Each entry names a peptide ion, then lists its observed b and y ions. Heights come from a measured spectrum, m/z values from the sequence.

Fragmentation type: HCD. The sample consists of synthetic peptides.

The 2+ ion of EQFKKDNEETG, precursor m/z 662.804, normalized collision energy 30
177.087 | 100 "y2"
258.108 | 95 "b2"
306.130 | 9 "y3"
405.177 | 14 "b3"
510.243 | 13 "b8(2+)"
534.254 | 29 "y9(2+)"
574.765 | 58 "b9(2+)"
598.283 | 23 "y10(2+)"
625.288 | 43 "b10(2+)"
776.394 | 8 "b6"
792.337 | 49 "y7"
890.437 | 6 "b7"
920.432 | 39 "y8"
1019.479 | 15 "b8"
1067.500 | 76 "y9"
1148.522 | 23 "b9"

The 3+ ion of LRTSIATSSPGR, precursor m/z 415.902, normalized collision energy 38
165.100 | 24 "y3(2+)"
175.119 | 47 "y1"
208.616 | 3 "y4(2+)"
229.640 | 2 "b4(2+)"
232.140 | 18 "y2"
270.192 | 11 "b2"
329.193 | 100 "y3"
371.240 | 6 "b3"
416.225 | 73 "y4"
458.272 | 75 "b4"
503.257 | 66 "y5"
571.356 | 56 "b5"
604.305 | 32 "y6"
642.393 | 27 "b6"
675.342 | 8 "y7"
743.441 | 2 "b7"

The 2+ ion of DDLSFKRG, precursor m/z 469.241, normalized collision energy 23
231.061 | 18 "b2"
232.140 | 6 "y2"
297.672 | 8 "y5(2+)"
344.145 | 14 "b3"
354.214 | 100 "y6(2+)"
360.235 | 9 "y3"
411.727 | 47 "y7(2+)"
431.177 | 9 "b4"
431.725 | 9 "b7(2+)"
507.304 | 25 "y4"
594.336 | 70 "y5"
707.420 | 13 "y6"

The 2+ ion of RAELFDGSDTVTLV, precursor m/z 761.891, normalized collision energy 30
118.086 | 9 "y1"
231.170 | 65 "y2"
332.218 | 20 "y3"
357.188 | 15 "b3"
438.714 | 9 "b8(2+)"
470.272 | 26 "b4"
496.228 | 15 "b9(2+)"
546.751 | 100 "b10(2+)"
596.286 | 5 "b11(2+)"
617.341 | 37 "b5"
646.810 | 87 "b12(2+)"
703.352 | 5 "b13(2+)"
732.367 | 55 "b6"
789.389 | 18 "b7"
876.421 | 29 "b8"
991.448 | 86 "b9"
1092.496 | 86 "b10"
1191.564 | 74 "b11"
1292.612 | 66 "b12"
1405.696 | 9 "b13"

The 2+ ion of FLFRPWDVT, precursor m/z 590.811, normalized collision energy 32
120.066 | 18 "y1"
219.134 | 6 "y2"
261.160 | 10 "b2"
408.228 | 1 "b3"
481.748 | 5 "b7(2+)"
517.277 | 3 "y8(2+)"
531.282 | 3 "b8(2+)"
564.329 | 9 "b4"
617.293 | 3 "y5"
773.394 | 6 "y6"
847.461 | 4 "b6"
920.462 | 42 "y7"
962.488 | 100 "b7"
1033.547 | 6 "y8"
1061.557 | 10 "b8"

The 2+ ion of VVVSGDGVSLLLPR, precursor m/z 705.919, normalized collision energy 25
175.119 | 3 "y1"
199.144 | 100 "b2"
272.172 | 57 "y2"
298.213 | 28 "b3"
385.256 | 34 "y3"
442.266 | 3 "b5"
498.340 | 17 "y4"
513.801 | 2 "y10(2+)"
557.293 | 5 "b6"
606.851 | 46 "y12(2+)"
611.424 | 12 "y5"
614.314 | 11 "b7"
656.385 | 4 "y13(2+)"
698.456 | 59 "y6"
713.383 | 12 "b8"
797.524 | 9 "y7"
800.415 | 2 "b9"
854.546 | 25 "y8"
913.499 | 3 "b10"
969.573 | 16 "y9"
1026.594 | 48 "y10"
1113.626 | 86 "y11"
1139.667 | 6 "b12"
1212.695 | 58 "y12"

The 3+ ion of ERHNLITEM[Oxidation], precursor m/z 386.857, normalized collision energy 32
166.053 | 56 "y1"
212.109 | 15 "b3(2+)"
269.130 | 100 "b4(2+)"
286.151 | 28 "b2"
325.672 | 79 "b5(2+)"
382.214 | 15 "b6(2+)"
423.210 | 40 "b3"
432.738 | 9 "b7(2+)"
437.210 | 2 "y7(2+)"
497.259 | 2 "b8(2+)"
537.253 | 71 "b4"
650.337 | 70 "b5"
763.421 | 10 "b6"
864.469 | 4 "b7"

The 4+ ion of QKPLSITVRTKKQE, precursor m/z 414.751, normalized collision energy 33
148.060 | 9 "y1"
257.161 | 2 "b2"
276.119 | 8 "y2"
330.529 | 2 "y8(3+)"
354.214 | 1 "b3"
368.224 | 1 "y9(3+)"
395.233 | 4 "y6(2+)"
404.214 | 6 "y3"
444.767 | 12 "y7(2+)"
467.280 | 9 "y12(3+)"
495.291 | 100 "y8(2+)"
551.833 | 25 "y9(2+)"
554.330 | 3 "b5"
595.349 | 32 "y10(2+)"
626.890 | 4 "b11(2+)"
633.357 | 2 "y5"
651.891 | 8 "y11(2+)"
700.417 | 12 "y12(2+)"
789.458 | 3 "y6"
888.526 | 2 "y7"
989.574 | 6 "y8"
1189.690 | 3 "y10"

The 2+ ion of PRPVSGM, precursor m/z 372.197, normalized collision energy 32
150.058 | 100 "y1"
207.080 | 41 "y2"
225.645 | 2 "b4(2+)"
254.161 | 81 "b2"
269.161 | 4 "b5(2+)"
294.112 | 7 "y3"
351.214 | 7 "b3"
450.282 | 30 "b4"
490.233 | 2 "y5"
537.314 | 16 "b5"
594.336 | 49 "b6"
646.334 | 11 "y6"